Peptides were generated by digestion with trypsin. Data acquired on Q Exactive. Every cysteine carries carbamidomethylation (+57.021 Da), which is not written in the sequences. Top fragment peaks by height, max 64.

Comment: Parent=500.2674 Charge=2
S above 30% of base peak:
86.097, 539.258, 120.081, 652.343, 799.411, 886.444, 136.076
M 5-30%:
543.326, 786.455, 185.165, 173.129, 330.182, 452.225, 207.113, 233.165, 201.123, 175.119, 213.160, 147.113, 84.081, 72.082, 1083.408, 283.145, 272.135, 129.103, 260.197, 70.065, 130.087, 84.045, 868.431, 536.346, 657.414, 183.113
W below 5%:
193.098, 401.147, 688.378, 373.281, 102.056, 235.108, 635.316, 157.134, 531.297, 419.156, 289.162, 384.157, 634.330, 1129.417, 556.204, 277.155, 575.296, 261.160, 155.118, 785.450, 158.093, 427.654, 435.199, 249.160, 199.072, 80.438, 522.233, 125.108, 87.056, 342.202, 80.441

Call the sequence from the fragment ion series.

In neutral form, the 2+ precursor at m/z 500.2674 has a mass of 998.520 Da.

Stepping through the y ions from the C-terminus, beginning from water plus a proton (19.018):
y1 175.119: +156.101 = R
y2 289.162: +114.043 = N
y3 452.225: +163.063 = Y
y4 539.258: +87.033 = S
y5 652.343: +113.085 = L/I
y6 799.411: +147.068 = F
y7 886.444: +87.033 = S
From: last y ion; to: whole peptide (MH+); difference: 113.08 = L/I

LSFLSYNR is the matched peptide, and its calculated mass is 998.519 Da. Note that the steps do not separate L from I.

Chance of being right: 99%
Explained peaks: 86.097 -> imm(L/I) | 87.056 -> imm(N) | 120.081 -> imm(F) | 136.076 -> imm(Y) | 158.093 -> y1-NH3 | 173.129 -> a2 | 175.119 -> y1 | 183.113 -> b2-H2O | 201.123 -> b2 | 207.113 -> internal SF-CO | 233.165 -> internal FL-CO | 235.108 -> internal SF | 261.160 -> internal FL | 272.135 -> y2-NH3 | 289.162 -> y2 | 330.182 -> b3-H2O | 435.199 -> y3-NH3 | 452.225 -> y3 | 522.233 -> y4-NH3 | 539.258 -> y4 | 634.330 -> y5-H2O | 635.316 -> y5-NH3 | 652.343 -> y5 | 799.411 -> y6 | 868.431 -> y7-H2O | 886.444 -> y7